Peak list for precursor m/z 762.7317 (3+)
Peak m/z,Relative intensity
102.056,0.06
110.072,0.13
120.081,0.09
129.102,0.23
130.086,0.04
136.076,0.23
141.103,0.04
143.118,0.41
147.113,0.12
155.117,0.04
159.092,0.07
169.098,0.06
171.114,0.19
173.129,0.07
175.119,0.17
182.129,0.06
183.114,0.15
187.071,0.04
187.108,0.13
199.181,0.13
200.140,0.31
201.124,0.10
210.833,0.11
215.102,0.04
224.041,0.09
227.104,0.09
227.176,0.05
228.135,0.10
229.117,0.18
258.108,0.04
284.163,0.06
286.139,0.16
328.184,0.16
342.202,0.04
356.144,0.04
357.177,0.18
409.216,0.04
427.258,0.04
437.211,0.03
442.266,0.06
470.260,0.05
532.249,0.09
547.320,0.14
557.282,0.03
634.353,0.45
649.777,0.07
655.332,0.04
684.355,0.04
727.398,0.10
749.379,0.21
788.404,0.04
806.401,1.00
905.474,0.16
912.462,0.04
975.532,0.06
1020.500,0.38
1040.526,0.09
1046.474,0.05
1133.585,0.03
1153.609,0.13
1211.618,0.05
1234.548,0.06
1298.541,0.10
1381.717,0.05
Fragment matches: {"y1": 175.119, "y5": 547.320, "y6": 634.353, "y7": 749.379, "y8": 806.401, "y9": 905.474, "y10": 1020.500, "y11": 1133.585, "b2": 171.114, "b3": 286.139, "b4": 357.177, "b5": 470.260, "b7": 727.398, "b10": 1040.526, "b11": 1153.609, "b13": 1381.717, "a2": 143.118, "a5": 442.266, "internal SL-CO": 173.129, "internal SL-H2O": 183.114, "internal DA": 187.071, "internal DV-CO": 187.108, "internal LL-CO": 199.181, "internal SL": 201.124, "internal DV": 215.102, "internal EP": 227.104, "internal LL": 227.176, "internal ID": 229.117, "internal LDV": 328.184, "internal LLD": 342.202, "internal EPE": 356.144, "internal PESLLD": 655.332, "Imm-E": 102.056}
First choice: GIDALKEPESLLDVGN[Deamidated]SGTTIR (99%)
Modifications: deamidation on N16
Precursor error: -0.8 ppm
Backbone bonds with an ion: 14 of 21
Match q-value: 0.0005
Source protein: 3-phosphoshikimate 1-carboxyvinyltransferase (aroA, P20691)
Precursor neutral mass: 2285.173 Da

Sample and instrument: The sample under study is from Bacillus subtilis subsp. subtilis str. 168. Sample details: strain: 168. The sample was digested using trypsin. The mass spectrometer was Q Exactive.